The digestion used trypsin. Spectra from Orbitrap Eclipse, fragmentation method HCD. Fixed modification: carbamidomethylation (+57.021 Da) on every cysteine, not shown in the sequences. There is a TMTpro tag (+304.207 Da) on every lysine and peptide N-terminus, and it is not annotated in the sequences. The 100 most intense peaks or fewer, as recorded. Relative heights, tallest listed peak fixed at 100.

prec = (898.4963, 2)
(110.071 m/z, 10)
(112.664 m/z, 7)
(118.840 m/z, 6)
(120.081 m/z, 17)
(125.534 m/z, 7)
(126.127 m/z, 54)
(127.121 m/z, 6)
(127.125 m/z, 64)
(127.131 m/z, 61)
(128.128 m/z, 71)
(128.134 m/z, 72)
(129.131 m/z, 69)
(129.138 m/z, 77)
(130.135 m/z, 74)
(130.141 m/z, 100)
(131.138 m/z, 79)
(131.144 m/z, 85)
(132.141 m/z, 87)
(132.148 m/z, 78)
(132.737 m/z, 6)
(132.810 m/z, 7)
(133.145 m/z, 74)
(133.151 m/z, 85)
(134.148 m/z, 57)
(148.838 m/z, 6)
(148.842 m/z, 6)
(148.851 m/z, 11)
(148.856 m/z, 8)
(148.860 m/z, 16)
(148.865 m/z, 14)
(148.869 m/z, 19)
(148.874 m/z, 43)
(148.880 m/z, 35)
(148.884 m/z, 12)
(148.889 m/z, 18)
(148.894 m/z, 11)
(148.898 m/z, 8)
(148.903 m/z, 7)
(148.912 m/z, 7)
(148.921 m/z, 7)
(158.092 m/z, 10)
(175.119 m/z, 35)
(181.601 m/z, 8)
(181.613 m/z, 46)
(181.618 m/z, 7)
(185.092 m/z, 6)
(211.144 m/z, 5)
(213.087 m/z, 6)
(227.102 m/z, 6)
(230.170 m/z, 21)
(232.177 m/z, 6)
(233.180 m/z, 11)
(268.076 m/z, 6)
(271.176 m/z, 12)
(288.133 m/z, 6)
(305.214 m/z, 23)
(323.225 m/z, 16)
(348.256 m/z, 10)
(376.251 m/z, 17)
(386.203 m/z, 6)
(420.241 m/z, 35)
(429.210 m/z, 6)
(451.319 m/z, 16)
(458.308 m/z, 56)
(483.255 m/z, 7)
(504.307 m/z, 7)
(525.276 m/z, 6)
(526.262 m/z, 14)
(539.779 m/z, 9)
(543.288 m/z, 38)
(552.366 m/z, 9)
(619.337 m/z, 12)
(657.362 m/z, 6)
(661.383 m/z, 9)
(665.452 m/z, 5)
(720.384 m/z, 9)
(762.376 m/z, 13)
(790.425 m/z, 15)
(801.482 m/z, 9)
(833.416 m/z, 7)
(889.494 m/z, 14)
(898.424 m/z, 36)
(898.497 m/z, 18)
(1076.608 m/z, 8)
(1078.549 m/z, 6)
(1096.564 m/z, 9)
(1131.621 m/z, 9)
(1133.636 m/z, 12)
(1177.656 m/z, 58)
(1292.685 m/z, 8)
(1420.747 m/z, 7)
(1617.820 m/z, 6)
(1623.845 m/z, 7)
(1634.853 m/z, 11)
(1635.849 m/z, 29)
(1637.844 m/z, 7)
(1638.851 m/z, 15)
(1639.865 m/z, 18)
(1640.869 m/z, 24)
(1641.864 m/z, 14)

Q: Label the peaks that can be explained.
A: 175.119 [y1 +R] | 458.308 [y4 +GII] | 801.482 [y7 +TIE] | 1076.608 [y9 +FQ] | 1177.656 [y10 +T] | 1292.685 [y11 +D] | 1420.747 [y12 +Q] | 376.251 [b1 +A] | 504.307 [b2 +Q] | 619.337 [b3 +D] | 720.384 [b4 +T] | 1096.564 [b7 +FQT] | 158.092 [y1-NH3] | 271.176 [y2-NH3] | 1078.549 [b7-H2O] | 348.256 [a1] | 889.494 [prec-H2O^2] | 898.497 [prec^2] | 120.081 [imm(F)] | 305.214 [whole tag] | 126.127 [reporter ion] | 127.121 [reporter ion] | 127.125 [reporter ion] | 127.131 [reporter ion] | 128.128 [reporter ion] | 128.134 [reporter ion] | 129.131 [reporter ion] | 129.138 [reporter ion] | 130.135 [reporter ion] | 130.141 [reporter ion] | 131.138 [reporter ion] | 131.144 [reporter ion] | 132.141 [reporter ion] | 132.148 [reporter ion] | 133.145 [reporter ion] | 133.151 [reporter ion] | 134.148 [reporter ion]

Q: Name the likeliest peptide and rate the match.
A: AQDTFQTIEGIIR
Estimated probability: 99%